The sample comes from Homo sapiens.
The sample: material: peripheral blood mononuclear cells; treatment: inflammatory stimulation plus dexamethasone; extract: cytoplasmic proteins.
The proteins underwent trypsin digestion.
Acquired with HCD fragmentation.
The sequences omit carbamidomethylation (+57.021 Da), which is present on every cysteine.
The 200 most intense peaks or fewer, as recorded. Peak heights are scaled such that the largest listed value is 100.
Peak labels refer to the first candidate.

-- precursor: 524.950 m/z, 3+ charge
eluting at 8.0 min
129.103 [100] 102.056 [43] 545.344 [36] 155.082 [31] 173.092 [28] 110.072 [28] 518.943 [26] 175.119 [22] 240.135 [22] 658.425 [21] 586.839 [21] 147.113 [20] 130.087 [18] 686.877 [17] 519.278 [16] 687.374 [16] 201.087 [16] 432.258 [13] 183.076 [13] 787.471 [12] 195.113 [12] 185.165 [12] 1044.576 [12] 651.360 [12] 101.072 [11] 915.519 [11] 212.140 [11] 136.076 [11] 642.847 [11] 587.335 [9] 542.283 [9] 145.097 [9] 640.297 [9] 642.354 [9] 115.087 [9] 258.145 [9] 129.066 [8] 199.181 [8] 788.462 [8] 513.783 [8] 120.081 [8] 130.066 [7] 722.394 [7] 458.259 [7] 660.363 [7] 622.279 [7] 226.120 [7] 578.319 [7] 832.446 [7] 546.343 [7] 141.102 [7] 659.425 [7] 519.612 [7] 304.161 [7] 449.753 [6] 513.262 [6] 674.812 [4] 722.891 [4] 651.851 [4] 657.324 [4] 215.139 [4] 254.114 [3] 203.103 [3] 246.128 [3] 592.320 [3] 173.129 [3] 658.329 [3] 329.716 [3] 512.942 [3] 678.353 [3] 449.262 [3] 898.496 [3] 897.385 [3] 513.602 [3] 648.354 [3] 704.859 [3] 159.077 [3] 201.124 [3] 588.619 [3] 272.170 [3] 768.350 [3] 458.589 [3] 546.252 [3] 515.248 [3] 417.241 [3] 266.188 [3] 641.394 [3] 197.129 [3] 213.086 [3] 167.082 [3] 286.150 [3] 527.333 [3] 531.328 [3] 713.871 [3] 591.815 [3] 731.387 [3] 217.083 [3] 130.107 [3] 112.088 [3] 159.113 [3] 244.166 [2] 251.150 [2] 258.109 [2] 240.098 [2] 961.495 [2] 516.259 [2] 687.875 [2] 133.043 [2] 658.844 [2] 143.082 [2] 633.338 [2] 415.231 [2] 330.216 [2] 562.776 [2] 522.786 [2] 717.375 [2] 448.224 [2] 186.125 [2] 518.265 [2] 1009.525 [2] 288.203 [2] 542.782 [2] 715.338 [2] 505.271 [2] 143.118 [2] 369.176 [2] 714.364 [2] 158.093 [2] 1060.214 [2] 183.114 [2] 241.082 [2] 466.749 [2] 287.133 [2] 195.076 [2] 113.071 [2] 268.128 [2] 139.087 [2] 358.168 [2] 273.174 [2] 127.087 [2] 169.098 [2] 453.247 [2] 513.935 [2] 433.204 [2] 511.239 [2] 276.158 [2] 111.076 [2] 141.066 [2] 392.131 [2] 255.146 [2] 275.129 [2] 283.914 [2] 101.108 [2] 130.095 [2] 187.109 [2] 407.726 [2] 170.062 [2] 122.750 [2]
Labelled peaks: y1 +K at 147.113, y2 +E at 276.158, y3 +R at 432.258, y4 +L at 545.344, y5 +L at 658.425, y5^2 at 329.716, y6 +E at 787.471, y7 +Q at 915.519, y8 +E at 1044.576, y8^2 at 522.786, y9^2 +K at 586.839, y10^2 +E at 651.360, y11^2 +A at 686.877, y12^2 +A at 722.394, b2 +EA at 201.087, b12^2 at 713.871, y1-H2O at 129.103, y1-NH3 at 130.087, y2-H2O at 258.145, y2-NH3^2 at 130.066, y3-NH3 at 415.231, y4-H2O at 527.333, y5-NH3 at 641.394, y7-NH3 at 898.496, y7-H2O^2 at 449.262, y7-NH3^2 at 449.753, y8-H2O^2 at 513.783, y9-NH3^2 at 578.319, y10-H2O^2 at 642.354, y10-NH3^2 at 642.847, y11-NH3^2 at 678.353, b2-H2O at 183.076, b3-H2O at 254.114, b6-H2O at 640.297, b7-H2O at 768.350, b8-H2O at 897.385, b10-NH3^2 at 562.776, b12-H2O^2 at 704.859, a1 at 102.056, a2 at 173.092, prec-H2O^3 at 518.943, int AA-CO at 115.087, int AA at 143.082, int EQ-H2O at 240.098, int EQ at 258.109, int RE at 286.150, int EKEQ at 515.248, imm(Q) at 101.072, imm(K) at 101.108, imm(R-NH3) at 112.088, y5^2+i at 330.216, prec-H2O^3+i at 519.278, prec-H2O^3+2i at 519.612, y4+i at 546.343, y5+i at 659.425, y11^2+i at 687.374, y11^2+2i at 687.875, y12^2+i at 722.891
Possible peptides:
1. EAAEKEQELLREK (strong)
Modified residues: none; Elemental formula: C66H113N19O25; Organism: Homo sapiens; Stretches of unproven order: none